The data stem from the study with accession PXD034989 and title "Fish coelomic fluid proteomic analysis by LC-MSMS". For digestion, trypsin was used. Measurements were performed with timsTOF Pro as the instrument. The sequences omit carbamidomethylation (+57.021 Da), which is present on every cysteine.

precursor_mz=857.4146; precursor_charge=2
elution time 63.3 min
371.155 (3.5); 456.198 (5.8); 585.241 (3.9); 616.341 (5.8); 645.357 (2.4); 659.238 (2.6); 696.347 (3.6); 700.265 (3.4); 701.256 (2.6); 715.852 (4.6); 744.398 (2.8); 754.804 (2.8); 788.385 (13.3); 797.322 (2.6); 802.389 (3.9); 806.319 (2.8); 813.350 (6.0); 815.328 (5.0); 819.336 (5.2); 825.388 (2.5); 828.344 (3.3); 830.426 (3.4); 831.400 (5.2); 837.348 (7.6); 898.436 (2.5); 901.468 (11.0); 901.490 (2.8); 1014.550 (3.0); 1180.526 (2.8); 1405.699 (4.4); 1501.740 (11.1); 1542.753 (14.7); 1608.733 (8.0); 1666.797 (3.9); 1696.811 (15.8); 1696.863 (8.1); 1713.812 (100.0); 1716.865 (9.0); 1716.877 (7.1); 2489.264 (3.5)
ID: NGHFEDLLGDDINVR (99%)
PTMs: none | Formula: C73H112N22O26 | Theoretical neutral mass: 1712.8118 Da | Precursor mass error: +1.7 ppm | Share of listed intensity explained: 55% | Bonds covered: 8 of 14 | Observed mass: 1712.815 Da
Peak labels:
371.155 (3.5) "?"; 456.198 (5.8) "b4"; 585.241 (3.9) "b5"; 616.341 (5.8) "y5"; 645.357 (2.4) "?"; 659.238 (2.6) "?"; 696.347 (3.6) "?"; 700.265 (3.4) "b6"; 701.256 (2.6) "?"; 715.852 (4.6) "?"; 744.398 (2.8) "?"; 754.804 (2.8) "?"; 788.385 (13.3) "y7"; 797.322 (2.6) "?"; 802.389 (3.9) "?"; 806.319 (2.8) "?"; 813.350 (6.0) "b7"; 815.328 (5.0) "?"; 819.336 (5.2) "?"; 825.388 (2.5) "?"; 828.344 (3.3) "?"; 830.426 (3.4) "?"; 831.400 (5.2) "?"; 837.348 (7.6) "?"; 898.436 (2.5) "?"; 901.468 (11.0) "y8"; 901.490 (2.8) "?"; 1014.550 (3.0) "y9"; 1180.526 (2.8) "?"; 1405.699 (4.4) "y12"; 1501.740 (11.1) "?"; 1542.753 (14.7) "y13"; 1608.733 (8.0) "?"; 1666.797 (3.9) "?"; 1696.811 (15.8) "?"; 1696.863 (8.1) "?"; 1713.812 (100.0) "prec"; 1716.865 (9.0) "?"; 1716.877 (7.1) "?"; 2489.264 (3.5) "?"